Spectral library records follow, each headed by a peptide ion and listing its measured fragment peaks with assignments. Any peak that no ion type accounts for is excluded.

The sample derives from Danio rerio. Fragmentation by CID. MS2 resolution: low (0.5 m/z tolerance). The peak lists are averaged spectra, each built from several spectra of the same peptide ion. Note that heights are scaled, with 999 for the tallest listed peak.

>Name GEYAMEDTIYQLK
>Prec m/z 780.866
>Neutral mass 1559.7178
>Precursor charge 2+
#ProductMz,I,Annotation
388.20,269,y3
551.40,999,y4
664.40,228,y5
681.40,226,b6
688.00,151,y11++
772.00,479,parent-H2O++
880.60,463,y7
992.40,360,b9-H2O
1009.60,234,y8
1010.40,709,b9
1011.40,253,b9 iso1
1140.60,281,y9
1141.60,204,y9 iso1
1155.60,151,b10-H2O
1173.60,166,b10
1414.80,209,b12
Confidence: 99%

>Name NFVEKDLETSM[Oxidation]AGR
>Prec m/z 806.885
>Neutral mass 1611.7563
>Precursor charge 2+
#ProductMz,I,Annotation
245.00,149,b2-NH3
303.20,227,y3
343.20,169,b3-H2O
361.20,413,b3
473.20,331,b4-NH3
490.20,165,b4
537.40,228,y5
638.40,740,y6
676.40,255,y12++
716.40,244,b6-NH3
733.40,382,b6
734.40,188,b6 iso1
750.00,221,y13++
880.60,729,y8
881.40,170,y8 iso1
975.60,351,b8
995.40,999,y9
996.40,518,y9 iso1
1123.80,385,y10
1252.80,604,y11
1253.80,179,y11 iso1
Confidence: 99%

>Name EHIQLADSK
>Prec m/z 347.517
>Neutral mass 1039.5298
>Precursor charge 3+
#ProductMz,I,Annotation
210.40,157,y4++
234.00,470,y2
302.20,103,b5-H2O++
311.00,155,b5++
337.80,306,b6-H2O++
341.40,999,parent-H2O+++
387.60,74,y7++
395.20,87,b7-H2O++
404.20,120,b7++
420.20,725,y4
421.20,173,y4 iso1
490.20,383,b4-H2O
533.20,171,y5
621.20,105,b5
Confidence: 99%

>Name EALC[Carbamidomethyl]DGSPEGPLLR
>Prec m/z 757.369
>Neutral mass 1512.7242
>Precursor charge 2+
#ProductMz,I,Annotation
498.40,69,y4
555.40,304,y5
556.40,120,y5 iso1
589.20,132,b5
600.80,57,y11++
628.40,154,b6-H2O
657.40,153,y12++
715.40,301,b7-H2O
733.40,101,b7
748.40,179,parent-H2O++
781.60,999,y7
782.60,485,y7 iso1
868.60,133,y8
925.60,383,y9
926.40,139,y9 iso1
959.40,68,b9
1023.60,134,y10-NH3
1040.60,136,y10
1200.60,78,y11
1226.60,64,b12
1339.80,51,b13
Confidence: 99%